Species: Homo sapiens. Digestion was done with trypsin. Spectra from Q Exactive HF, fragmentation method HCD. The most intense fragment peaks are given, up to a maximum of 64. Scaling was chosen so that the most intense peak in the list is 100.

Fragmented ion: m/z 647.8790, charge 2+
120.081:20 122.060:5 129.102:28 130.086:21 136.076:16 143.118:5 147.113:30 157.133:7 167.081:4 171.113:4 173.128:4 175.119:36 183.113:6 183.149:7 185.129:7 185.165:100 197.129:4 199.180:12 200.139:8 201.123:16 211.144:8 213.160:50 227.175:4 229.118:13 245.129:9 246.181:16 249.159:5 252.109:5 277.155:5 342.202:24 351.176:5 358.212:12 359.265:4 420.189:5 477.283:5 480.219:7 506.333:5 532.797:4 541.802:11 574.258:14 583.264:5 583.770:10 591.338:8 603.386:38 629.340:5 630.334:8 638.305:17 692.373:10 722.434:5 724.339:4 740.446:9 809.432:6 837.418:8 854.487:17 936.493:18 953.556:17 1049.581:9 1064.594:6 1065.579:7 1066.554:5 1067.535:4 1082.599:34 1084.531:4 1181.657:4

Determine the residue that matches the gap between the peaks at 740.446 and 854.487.
For a gap of 114.041, the match is asparagine (N), with residue mass 114.043.

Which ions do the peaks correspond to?
147.113 y_1 +K, 246.181 y_2 +V, 359.265 y_3 +I, 506.333 y_4 +F, 603.386 y_5 +P, 740.446 y_6 +H, 854.487 y_7 +N, 953.556 y_8 +V, 477.283 y_8 2+, 1082.599 y_9 +E, 541.802 y_9 2+, 1181.657 y_10 +V, 591.338 y_10 2+, 213.160 b_2 +LV, 342.202 b_3 +E, 692.373 b_6 +VNH, 936.493 b_8 +PF, 1049.581 b_9 +I, 129.102 y_1-H2O, 130.086 y_1-NH3, 1064.594 y_9-H2O, 1065.579 y_9-NH3, 532.797 y_9-H2O 2+, 185.165 a_2, 201.123 int(VE-CO), 229.118 int(VE), 245.129 int(PF), 252.109 int(NH), 351.176 int(VNH), 358.212 int(PFI), 480.219 int(EVNH), 120.081 imm F

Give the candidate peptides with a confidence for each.
1. LVEVNHPFIVK (confidence 0.99)

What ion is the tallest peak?
Ion: a_2. m/z: 185.165. Corresponds to the first 2 residues (LV), charge 1+, minus CO.

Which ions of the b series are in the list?
b2, b3, b6, b8 and b9.

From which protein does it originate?
Ribosomal protein S6 kinase alpha-6 (RPS6KA6, Q9UK32), residues 127 to 137; the same sequence is also encoded elsewhere (other genes: 1).

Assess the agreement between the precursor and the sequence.
Computed m/z 647.8795, giving -0.8 ppm error.